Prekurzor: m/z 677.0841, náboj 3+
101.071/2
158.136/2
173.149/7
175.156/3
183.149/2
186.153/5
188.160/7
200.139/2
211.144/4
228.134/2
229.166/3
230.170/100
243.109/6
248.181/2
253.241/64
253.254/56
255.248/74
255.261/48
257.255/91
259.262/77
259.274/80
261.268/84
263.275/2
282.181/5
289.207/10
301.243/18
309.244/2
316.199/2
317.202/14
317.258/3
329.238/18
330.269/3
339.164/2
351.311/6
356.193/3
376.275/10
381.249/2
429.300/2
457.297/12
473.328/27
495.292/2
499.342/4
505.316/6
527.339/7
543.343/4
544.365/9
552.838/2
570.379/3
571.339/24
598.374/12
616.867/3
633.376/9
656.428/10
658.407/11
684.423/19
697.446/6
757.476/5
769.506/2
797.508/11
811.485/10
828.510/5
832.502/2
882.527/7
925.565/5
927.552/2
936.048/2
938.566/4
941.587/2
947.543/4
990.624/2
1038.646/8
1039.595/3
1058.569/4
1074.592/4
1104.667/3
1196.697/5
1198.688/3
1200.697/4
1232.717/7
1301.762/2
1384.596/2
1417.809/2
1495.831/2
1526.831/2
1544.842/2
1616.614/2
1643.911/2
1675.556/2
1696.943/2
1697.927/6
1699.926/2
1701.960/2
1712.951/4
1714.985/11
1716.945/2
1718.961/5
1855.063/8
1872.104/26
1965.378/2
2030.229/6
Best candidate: [TMT6plex]-VQNLIQNK[TMT6plex]QEK[TMT6plex]
Est. probability: 90%
Modifications: a TMT 6/10/11-plex tag on the N-terminus, a TMT 6/10/11-plex tag on K8 and a TMT 6/10/11-plex tag on K11 | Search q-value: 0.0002 | Protein match: Vitellogenin (MGAL_10B083961, A0A8B6F3S5) | Residues: 1716-1726 | Organism: Mytilus galloprovincialis | Observed mass: 2028.230 Da
Fragment ions: 101.071 = imm(Q); 230.170 = intact tag; 301.243 = a1; 329.238 = b1; 376.275 = y1; 429.300 = a2; 457.297 = b2; 505.316 = y2; 543.343 = a3; 552.838 = y5++; 571.339 = b3; 616.867 = y6++; 633.376 = y3; 656.428 = a4; 684.423 = b4; 797.508 = b5; 925.565 = b6; 990.624 = y4; 1039.595 = b7; 1104.667 = y5

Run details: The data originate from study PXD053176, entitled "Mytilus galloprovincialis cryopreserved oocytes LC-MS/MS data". This one is from Mytilus galloprovincialis. Sample details: material: oocytes; multiplexed conditions: seawater control, DMSO 1.5 M, ethylene glycol 1.5 M, each cryoprotectant with flash freezing or monitored slow freezing; fraction: 7. The protease used was trypsin. For these measurements the instrument was LTQ Orbitrap Elite.